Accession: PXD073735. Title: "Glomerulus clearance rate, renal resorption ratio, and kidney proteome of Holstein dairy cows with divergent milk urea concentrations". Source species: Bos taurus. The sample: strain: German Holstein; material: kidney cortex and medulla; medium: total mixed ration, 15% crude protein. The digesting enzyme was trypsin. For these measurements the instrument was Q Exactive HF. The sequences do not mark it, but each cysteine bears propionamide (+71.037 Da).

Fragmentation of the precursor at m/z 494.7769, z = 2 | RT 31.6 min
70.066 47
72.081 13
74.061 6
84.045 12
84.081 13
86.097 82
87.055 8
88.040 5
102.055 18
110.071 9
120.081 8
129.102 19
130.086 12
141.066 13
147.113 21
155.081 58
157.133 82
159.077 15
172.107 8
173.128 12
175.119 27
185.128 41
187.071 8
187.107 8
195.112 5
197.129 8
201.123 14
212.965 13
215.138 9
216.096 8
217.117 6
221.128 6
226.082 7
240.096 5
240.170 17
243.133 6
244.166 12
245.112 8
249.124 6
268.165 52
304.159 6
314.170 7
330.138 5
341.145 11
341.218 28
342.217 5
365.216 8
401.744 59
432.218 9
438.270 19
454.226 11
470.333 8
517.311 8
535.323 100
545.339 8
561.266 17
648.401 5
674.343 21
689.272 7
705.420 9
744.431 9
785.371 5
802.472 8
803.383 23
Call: ADPGIPPPPK
Posterior probability: 99%
Explained intensity: 53%
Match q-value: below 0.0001
From protein: Epidermal growth factor receptor kinase substrate 8 (EPS8, A0A3Q1M2P8)
Location: 247-256
Fragment assignments: imm. P at 70.066 | imm. K-NH3 at 84.081 | imm. L/I at 86.097 | imm. D at 88.040 | y1-H2O at 129.102 | y1-NH3 at 130.086 | y1 at 147.113 | internal PG at 155.081 | a2 at 159.077 | b2 at 187.071 | internal PP at 195.112 | y2 at 244.166 | y5++ at 268.165 | b4 at 341.145 | y3 at 341.218 | internal PGIP at 365.216 | y8++ at 401.744 | y4 at 438.270 | b5 at 454.226 | y5 at 535.323 | y6 at 648.401